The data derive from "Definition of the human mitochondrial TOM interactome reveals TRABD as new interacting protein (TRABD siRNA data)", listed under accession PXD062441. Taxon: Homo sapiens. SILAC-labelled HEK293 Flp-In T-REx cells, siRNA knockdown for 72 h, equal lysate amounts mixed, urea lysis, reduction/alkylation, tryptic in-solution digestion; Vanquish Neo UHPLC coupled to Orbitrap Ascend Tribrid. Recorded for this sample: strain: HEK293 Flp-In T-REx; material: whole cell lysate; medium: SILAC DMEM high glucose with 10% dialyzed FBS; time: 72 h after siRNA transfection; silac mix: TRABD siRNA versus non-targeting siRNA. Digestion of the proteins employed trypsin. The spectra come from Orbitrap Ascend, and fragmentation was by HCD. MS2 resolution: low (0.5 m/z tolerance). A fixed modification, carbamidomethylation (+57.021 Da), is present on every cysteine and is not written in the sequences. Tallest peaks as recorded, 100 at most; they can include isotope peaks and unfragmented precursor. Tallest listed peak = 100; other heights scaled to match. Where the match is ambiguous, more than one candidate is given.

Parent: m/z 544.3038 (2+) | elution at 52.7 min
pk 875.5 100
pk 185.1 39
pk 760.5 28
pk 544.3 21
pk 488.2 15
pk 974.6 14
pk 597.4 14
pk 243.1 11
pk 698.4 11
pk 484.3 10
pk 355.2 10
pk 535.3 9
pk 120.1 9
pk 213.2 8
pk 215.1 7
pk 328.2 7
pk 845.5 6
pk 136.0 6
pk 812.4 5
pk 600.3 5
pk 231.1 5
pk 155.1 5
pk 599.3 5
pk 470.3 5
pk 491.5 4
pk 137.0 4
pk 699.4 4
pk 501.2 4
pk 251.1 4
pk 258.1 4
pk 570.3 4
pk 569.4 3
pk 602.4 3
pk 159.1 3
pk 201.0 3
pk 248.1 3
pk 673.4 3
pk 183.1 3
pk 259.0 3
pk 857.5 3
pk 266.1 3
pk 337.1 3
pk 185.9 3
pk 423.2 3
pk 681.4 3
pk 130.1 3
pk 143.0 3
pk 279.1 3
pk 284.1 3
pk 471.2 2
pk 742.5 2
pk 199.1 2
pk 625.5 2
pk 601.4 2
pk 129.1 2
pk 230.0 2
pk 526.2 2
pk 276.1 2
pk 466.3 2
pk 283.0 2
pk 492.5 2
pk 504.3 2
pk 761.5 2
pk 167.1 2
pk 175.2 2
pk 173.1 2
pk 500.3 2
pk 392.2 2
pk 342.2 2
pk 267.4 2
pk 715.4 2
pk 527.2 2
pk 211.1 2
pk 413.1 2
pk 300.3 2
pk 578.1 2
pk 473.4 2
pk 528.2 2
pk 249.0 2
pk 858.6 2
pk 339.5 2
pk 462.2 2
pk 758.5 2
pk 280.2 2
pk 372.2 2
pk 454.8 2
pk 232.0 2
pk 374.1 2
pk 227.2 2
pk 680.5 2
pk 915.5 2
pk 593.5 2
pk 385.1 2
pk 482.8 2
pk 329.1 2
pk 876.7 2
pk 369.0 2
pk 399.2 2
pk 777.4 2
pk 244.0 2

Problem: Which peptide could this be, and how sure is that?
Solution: LVDYLEGIR(+10.01) 0.99

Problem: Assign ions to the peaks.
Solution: imm. Y = 136.0, y1 = 185.1, b2 = 213.2, b3 = 328.2, y3 = 355.2, y4-H2O = 466.3, y4 = 484.3, y8++ = 488.2, p-H2O++ = 535.3, y5 = 597.4, b6-H2O = 715.4, y6-H2O = 742.5, y6 = 760.5, y6 13C = 761.5, y7-H2O = 857.5, y7-H2O 13C = 858.6, y7 = 875.5, y8 = 974.6

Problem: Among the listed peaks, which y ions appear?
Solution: y1, y3, y4, y5, y6, y7 and y8.